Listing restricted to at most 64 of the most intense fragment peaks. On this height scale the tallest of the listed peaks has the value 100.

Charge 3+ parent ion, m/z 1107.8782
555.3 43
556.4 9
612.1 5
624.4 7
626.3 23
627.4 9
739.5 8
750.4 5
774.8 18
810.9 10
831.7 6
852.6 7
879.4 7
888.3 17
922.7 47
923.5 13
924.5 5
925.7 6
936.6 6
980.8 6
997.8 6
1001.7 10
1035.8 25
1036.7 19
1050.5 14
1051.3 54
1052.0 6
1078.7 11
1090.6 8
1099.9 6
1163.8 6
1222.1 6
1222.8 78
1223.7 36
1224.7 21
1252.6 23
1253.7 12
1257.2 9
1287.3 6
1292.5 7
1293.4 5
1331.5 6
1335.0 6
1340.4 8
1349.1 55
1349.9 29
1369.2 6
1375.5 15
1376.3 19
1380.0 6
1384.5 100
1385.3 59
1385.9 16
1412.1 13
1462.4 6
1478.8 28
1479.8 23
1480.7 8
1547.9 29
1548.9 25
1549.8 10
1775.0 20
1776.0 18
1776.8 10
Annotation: 555.3 (y5+) | 626.3 (y6+ +A) | 739.5 (y7+ +I) | 925.7 (y9+ +DA) | 1222.8 (y12+ +PEA) | 612.1 (y12++) | 1547.9 (y15+ +PEV) | 774.8 (y15++) | 922.7 (y18++ +PQA) | 1035.8 (y20++ +PE) | 1412.1 (y26++) | 750.4 (b7+) | 1252.6 (b11+) | 1478.8 (b13+ +PE) | 852.6 (b15++ +PQ) | 1775.0 (b16+ +A) | 888.3 (b16++) | 936.6 (b17++ +P) | 1050.5 (b19++ +EV) | 1163.8 (b21++ +PE) | 1292.5 (b24++ +ADA) | 1349.1 (b25++ +I) | 1384.5 (b26++ +A) | 1375.5 (b26-H2O++) | 556.4 (y5+ iso1) | 627.4 (y6+ iso1) | 1223.7 (y12+ iso1) | 1253.7 (b11+ iso1) | 1479.8 (b13+ iso1) | 1548.9 (y15+ iso1) | 1776.0 (b16+ iso1)
Sequence: TIADVHLPEFEPEPQAPEVPEADAIAPPEGR
P(correct): 98%
Modified residues: none
Mass error: -2.2 ppm
Matched intensity: 64%
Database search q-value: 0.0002
Protein's organism: Mycobacterium tuberculosis

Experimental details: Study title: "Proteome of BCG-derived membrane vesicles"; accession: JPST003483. Derived from Mycobacterium tuberculosis variant bovis BCG. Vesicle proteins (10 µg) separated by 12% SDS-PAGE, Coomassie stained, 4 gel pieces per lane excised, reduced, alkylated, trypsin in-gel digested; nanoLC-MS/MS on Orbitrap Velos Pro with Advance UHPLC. Experimental condition: strain: BCG; material: membrane vesicles; extract: SDS-PAGE in-gel tryptic digest. The digesting enzyme was trypsin. Tandem mass spectra were obtained on LTQ Orbitrap Velos Pro. Low-resolution MS/MS; allow 0.5 m/z on fragment masses.